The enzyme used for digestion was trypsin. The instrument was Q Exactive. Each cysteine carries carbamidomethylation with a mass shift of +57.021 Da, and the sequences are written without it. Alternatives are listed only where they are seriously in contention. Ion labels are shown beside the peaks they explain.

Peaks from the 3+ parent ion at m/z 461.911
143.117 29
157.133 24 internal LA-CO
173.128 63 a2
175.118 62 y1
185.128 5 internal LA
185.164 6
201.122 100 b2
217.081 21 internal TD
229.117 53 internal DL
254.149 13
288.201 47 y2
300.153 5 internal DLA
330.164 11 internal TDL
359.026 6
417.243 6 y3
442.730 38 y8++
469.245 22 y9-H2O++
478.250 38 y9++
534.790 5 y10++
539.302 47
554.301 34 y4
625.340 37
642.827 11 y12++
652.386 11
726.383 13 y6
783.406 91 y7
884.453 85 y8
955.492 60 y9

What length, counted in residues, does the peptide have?
Residue count: 13.

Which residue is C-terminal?
Arginine, i.e. R.

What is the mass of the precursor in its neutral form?
Evaluating 3 × (m/z − 1.00728) gives 1382.711 Da.

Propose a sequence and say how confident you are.
VTDLATGATHEIR
Reliability: confident, 98%

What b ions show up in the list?
b2.

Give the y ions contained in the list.
y1, y2, y3, y4, y6, y7, y8, y9, y10 and y12.